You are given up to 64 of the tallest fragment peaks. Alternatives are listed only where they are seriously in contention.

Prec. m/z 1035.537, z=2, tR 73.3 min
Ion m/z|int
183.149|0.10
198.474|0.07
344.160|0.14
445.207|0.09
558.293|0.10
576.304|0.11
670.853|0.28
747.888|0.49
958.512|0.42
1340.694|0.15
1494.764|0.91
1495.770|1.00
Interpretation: LPYTTPGPPSTPWVSNVTR, probability 0.60
Neutral mass: 2069.059 Da
Fragment ions:
1495.770	b14 isotope
1494.764	b14
747.888	y14++
958.512	y8
670.853	y12++
1340.694	y12
576.304	b5
183.149	a2
558.293	b5-H2O

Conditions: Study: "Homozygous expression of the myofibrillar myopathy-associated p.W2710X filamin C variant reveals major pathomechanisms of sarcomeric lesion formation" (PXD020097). Taxon: Mus musculus. Recorded for this sample: material: soleus muscle fiber sarcoplasm, laser-microdissected; extract: tryptic digest. Protease used: trypsin. Acquisition instrument: Q Exactive.